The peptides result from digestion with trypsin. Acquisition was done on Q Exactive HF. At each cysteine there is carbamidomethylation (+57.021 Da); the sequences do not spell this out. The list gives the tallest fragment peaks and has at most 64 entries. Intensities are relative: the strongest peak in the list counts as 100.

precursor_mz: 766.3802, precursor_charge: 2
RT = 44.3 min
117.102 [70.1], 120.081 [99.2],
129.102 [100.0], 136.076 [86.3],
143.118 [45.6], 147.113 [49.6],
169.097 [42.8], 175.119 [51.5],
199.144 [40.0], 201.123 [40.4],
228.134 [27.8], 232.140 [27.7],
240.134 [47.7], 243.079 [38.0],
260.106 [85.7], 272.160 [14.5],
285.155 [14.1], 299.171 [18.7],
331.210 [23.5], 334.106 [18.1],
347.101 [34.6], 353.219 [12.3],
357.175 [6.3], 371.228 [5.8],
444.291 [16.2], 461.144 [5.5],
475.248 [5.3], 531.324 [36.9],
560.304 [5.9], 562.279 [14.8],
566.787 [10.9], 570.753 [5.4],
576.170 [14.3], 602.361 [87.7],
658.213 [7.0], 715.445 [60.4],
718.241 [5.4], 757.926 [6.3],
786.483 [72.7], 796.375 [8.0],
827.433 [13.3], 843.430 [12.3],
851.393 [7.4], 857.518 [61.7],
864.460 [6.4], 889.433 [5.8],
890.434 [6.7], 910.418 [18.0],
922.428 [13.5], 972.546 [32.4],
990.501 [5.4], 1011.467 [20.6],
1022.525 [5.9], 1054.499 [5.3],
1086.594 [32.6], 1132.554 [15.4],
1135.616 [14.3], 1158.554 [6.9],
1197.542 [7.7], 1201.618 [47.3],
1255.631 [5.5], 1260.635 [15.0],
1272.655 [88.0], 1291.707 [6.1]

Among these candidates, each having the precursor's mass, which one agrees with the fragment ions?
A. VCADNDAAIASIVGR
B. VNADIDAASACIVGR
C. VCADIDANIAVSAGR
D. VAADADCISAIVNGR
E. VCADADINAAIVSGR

The peptide is VCADNDAAIASIVGR (A).

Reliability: confident, 99%
Peak annotations:
ion	m/z
y_1	175.12
y_2	232.14
y_3	331.21
y_4	444.29
y_5	531.32
y_6	602.36
y_7	715.45
y_8	786.48
y_9	857.52
y_10	972.55
y_11	1086.59
y_12	1201.62
y_13	1272.66
b_2	260.11
y_13-NH3	1255.63
b_6-NH3	658.21
int. SI	201.12
int. IAS	272.16
int. CAD	347.10
int. ASIV	371.23
int. CADN	461.14